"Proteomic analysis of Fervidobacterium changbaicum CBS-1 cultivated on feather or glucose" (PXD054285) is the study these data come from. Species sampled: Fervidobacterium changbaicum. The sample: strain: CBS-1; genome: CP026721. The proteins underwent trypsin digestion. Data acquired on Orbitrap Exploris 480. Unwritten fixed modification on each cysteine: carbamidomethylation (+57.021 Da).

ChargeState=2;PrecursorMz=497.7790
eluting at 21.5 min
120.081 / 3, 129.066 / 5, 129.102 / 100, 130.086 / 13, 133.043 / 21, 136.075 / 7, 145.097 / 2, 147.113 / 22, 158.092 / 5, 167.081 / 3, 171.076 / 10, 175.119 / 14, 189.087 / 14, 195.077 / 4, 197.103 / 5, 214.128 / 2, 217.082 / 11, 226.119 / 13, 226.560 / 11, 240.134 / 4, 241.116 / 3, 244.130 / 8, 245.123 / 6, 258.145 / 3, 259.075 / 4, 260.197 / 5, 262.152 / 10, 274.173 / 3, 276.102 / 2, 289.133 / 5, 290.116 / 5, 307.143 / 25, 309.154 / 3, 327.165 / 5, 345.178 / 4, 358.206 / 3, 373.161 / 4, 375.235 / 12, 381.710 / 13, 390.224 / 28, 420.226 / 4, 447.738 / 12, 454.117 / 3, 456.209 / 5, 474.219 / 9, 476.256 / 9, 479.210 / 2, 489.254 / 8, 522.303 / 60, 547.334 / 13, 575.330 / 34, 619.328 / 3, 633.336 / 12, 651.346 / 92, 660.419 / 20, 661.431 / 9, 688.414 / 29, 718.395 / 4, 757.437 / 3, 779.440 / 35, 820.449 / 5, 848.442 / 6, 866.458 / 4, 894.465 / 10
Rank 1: GRVYVICK
Assignment confidence: secure
Close rivals: none found
Calculated monoisotopic mass: 993.5430 Da
Precursor error: +0.5 ppm
Explained intensity: 40%
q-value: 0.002
Species: Fervidobacterium changbaicum
Neutral mass: 993.543 Da
Stretches of unproven order: G1-R2, V3-Y4
Annotation:
147.113,y1+
307.143,y2+
420.226,y3+
214.128,b2+
476.256,b4+
575.330,b5+
688.414,b6+
848.442,b7+
129.102,y1-H2O+
130.086,y1-NH3+
289.133,y2-H2O+
290.116,y2-NH3+
197.103,b2-NH3+
547.334,a5+
660.419,a6+
820.449,a7+
133.043,C(cam) immonium
136.075,Y immonium
Apparently also in the isolation window: TDKEFLSR, charge 2, m/z 498.26; its peaks: y1+ 175.119, b2+ 217.082, y2+ 262.152, b3+ 345.178, y3+ 375.235, b4+ 474.219, y4+ 522.303, y5+ 651.346, y6+ 779.440, y7+ 894.465